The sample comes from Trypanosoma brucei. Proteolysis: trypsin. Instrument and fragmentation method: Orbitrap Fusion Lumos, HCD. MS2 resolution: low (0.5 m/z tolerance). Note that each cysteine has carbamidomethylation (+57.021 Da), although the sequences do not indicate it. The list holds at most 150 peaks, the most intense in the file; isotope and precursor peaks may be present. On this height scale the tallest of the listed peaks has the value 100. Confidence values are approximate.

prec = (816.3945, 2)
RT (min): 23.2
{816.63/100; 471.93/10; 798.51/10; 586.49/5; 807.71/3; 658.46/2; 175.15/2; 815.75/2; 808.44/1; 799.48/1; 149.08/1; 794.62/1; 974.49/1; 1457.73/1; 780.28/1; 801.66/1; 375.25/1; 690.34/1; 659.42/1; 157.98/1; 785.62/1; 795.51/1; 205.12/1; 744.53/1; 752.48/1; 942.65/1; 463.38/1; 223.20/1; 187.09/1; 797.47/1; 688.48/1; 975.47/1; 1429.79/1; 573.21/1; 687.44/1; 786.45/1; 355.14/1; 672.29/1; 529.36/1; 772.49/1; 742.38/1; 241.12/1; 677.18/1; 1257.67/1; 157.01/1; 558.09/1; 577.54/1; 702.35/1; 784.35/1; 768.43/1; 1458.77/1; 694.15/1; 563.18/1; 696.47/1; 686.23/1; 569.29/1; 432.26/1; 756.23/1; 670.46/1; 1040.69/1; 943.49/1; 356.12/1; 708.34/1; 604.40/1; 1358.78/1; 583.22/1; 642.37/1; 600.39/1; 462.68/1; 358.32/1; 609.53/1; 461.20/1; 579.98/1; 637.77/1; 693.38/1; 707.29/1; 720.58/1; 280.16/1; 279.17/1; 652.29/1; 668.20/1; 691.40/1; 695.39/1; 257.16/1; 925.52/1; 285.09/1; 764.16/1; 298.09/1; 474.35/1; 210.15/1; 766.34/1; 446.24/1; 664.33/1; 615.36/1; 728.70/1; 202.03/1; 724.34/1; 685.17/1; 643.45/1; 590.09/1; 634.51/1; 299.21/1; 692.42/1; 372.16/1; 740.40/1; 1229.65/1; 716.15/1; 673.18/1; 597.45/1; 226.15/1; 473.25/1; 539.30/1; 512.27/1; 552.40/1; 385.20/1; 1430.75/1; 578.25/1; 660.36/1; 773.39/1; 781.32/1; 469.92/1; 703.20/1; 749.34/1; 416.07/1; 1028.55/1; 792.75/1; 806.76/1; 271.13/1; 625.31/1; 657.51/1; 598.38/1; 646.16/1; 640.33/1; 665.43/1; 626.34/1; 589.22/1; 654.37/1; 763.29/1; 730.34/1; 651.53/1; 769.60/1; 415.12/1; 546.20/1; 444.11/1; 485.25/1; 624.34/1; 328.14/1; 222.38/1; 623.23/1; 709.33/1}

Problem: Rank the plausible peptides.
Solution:
- SGGSGDNDQRPSVTVR (prob. 99%)

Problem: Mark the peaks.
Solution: y_1+ 175.15, y_3+ 375.25, y_4+ 474.35, y_6+ 658.46, y_8+ 942.65, y_8++ 471.93, y_10++ 586.49, b_6+ 461.20, b_8+ 690.34, b_10+ 974.49, b_13+ 1257.67, b_15+ 1457.73, b_4-H2O+ 271.13, b_5-H2O+ 328.14, b_8-H2O+ 672.29, prec-H2O++ 807.71, y_6+ isotope 659.42, b_8+ isotope 691.40, y_8+ isotope 943.49, b_10+ isotope 975.47, b_15+ isotope 1458.77

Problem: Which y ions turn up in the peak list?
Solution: y1, y3, y4, y6, y8 and y10.